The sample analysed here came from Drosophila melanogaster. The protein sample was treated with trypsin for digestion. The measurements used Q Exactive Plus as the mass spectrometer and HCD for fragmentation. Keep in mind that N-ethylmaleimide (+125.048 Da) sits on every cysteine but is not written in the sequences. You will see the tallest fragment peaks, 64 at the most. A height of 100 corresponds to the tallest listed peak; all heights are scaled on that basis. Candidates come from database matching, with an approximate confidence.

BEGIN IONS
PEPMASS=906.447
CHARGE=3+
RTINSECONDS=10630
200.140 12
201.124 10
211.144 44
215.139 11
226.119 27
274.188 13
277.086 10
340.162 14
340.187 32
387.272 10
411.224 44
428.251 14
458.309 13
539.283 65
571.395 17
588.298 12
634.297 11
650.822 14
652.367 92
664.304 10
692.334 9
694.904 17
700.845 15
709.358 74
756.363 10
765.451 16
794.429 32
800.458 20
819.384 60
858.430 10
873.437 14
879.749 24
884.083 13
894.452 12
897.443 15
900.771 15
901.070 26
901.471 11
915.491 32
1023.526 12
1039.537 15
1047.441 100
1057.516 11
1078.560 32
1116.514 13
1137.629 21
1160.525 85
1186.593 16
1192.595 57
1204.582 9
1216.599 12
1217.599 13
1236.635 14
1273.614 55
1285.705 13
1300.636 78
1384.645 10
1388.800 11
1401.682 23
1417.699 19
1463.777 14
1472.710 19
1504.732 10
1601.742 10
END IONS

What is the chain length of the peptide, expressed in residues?
23 residues long.

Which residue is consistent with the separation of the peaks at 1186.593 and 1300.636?
It works out to 114.043, which fits asparagine (N) (residue mass 114.043).

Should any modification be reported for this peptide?
Yes. To be listed: oxidation on M4.

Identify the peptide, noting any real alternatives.
IANM[Oxidation]VLHIDYNPQNYDNDIAIVR, probability 99%

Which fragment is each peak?
274.188: y2; 387.272: y3; 458.309: y4; 571.395: y5; 800.458: y7; 915.491: y8; 1078.560: y9; 1192.595: y10; 1417.699: y12; 709.358: y12^2+; 1023.526: b9; 1186.593: b10; 1300.636: b11; 650.822: b11^2+; 700.845: y12-NH3^2+; 1236.635: b11-CH4SO; 900.771: prec-NH3^3+; 340.162: internal NPQ

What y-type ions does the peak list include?
y2, y3, y4, y5, y7, y8, y9, y10 and y12.